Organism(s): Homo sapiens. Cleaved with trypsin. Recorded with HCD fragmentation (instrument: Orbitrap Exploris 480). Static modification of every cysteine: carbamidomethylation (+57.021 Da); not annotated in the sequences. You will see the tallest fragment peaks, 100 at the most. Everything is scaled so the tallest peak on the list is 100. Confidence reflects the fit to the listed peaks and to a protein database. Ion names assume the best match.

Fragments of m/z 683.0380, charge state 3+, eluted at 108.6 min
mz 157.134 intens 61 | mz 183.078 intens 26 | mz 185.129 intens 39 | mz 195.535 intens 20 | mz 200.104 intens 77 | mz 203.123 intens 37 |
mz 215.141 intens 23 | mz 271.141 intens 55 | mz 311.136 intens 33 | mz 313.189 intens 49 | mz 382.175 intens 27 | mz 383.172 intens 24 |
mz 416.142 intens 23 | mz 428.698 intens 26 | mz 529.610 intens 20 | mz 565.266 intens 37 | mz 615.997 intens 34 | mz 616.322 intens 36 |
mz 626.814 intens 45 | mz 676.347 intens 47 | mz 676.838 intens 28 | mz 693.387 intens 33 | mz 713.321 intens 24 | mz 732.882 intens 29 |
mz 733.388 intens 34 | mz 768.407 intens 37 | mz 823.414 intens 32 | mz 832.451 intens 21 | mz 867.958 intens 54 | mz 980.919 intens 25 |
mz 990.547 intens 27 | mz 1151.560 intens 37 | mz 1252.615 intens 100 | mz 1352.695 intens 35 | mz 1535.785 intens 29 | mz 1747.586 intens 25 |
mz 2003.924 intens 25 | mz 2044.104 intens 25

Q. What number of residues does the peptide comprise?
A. 18 residues.

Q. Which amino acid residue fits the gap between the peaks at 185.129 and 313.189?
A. Delta = 128.060; match: glutamine (Q) (residue mass 128.059).

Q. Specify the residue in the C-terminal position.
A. R, that is, arginine.

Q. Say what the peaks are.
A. 565.266 [y4]; 1151.560 [y9]; 1252.615 [y10 +T]; 626.814 [y10^2]; 676.347 [y11^2 +V]; 732.882 [y12^2 +L]; 1535.785 [y13 +A]; 768.407 [y13^2]; 832.451 [y14^2 +Q]; 867.958 [y15^2 +A]; 185.129 [b2 +LA]; 313.189 [b3 +Q]; 733.388 [b14-NH3^2]; 157.134 [a2]; 200.104 [int AQ]; 271.141 [int AQA]

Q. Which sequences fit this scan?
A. {"LAQAQALVTSELEKFQDR": "90%"}

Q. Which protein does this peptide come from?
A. Protein FAM136A (FAM136A, Q96C01), residues 61 to 78.